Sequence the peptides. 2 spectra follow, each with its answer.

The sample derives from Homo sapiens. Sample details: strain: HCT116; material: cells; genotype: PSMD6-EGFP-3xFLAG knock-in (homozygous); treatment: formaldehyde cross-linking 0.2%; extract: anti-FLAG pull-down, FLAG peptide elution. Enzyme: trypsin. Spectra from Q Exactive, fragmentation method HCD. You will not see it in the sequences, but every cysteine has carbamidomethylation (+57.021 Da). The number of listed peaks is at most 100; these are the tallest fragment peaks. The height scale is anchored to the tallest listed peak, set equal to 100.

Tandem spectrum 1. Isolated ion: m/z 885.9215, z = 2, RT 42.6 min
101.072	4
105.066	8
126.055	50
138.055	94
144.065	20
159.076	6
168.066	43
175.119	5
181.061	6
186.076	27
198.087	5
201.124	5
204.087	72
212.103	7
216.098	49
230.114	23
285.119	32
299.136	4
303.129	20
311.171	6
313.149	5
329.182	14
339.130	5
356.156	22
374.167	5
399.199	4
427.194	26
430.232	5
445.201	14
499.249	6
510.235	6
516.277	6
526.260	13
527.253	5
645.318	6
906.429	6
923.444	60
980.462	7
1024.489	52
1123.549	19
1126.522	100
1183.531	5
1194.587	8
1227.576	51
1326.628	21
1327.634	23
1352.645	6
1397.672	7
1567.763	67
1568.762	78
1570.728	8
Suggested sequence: SQSAAVTPSSTTSSTR with O-linked sugar of composition HexNAc1 (+203.079 Da) (unlocalised), 0.90
Interpreted peaks: 101.072: Imm-Q; 138.055: HexNAc fragment; 144.065: HexNAc fragment; 159.076: int(SA); 168.066: HexNAc-2H2O; 175.119: y1; 186.076: HexNAc-H2O; 198.087: b2-H2O; 201.124: int(VT); 204.087: HexNAc; 212.103: int(SAA-H2O); 216.098: b2; 230.114: int(SAA); 285.119: b3-H2O; 303.129: b3; 329.182: int(SAAV); 356.156: b4-H2O; 374.167: b4; 427.194: b5-H2O; 445.201: b5; 526.260: b6-H2O; 527.253: b6-NH3; 645.318: b7; 906.429: y9-NH3; 923.444: y9; 1024.489: y10; 1123.549: y11; 1194.587: y12; 1352.645: y14; 1567.763: Y0; 1568.762: Y0 iso1

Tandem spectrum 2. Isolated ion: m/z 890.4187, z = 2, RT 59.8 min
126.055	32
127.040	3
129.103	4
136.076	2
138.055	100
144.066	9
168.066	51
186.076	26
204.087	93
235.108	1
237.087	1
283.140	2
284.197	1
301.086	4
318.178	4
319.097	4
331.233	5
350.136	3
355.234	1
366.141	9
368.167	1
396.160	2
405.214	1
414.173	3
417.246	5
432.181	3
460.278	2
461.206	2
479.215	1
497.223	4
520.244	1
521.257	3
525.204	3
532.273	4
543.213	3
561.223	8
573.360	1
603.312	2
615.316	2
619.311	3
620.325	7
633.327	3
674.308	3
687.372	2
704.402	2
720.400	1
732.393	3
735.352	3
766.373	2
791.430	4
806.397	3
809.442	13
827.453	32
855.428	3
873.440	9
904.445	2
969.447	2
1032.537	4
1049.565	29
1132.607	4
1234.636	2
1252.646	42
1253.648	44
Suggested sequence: LGIYADVGN[+730.2644]K, 0.90
Mods: an N-glycan of composition HexNAc2Hex2 on N9; Formula: C75H122N14O35; Error: +1.8 ppm; Explained intensity: 70%
Interpreted peaks: 129.103: y1-H2O; 136.076: Imm-Y; 138.055: HexNAc fragment; 144.066: HexNAc fragment; 168.066: HexNAc-2H2O; 186.076: HexNAc-H2O; 204.087: HexNAc; 235.108: int(YA); 284.197: b3; 318.178: y3; 350.136: int(YAD); 366.141: HexHexNAc; 405.214: int(GIYA); 417.246: y4; 532.273: y5; 603.312: y6; 615.316: b6-H2O; 633.327: b6; 704.402: a7; 732.393: b7; 766.373: y7; 1049.565: Y0; 1252.646: Y1; 1253.648: Y1 iso1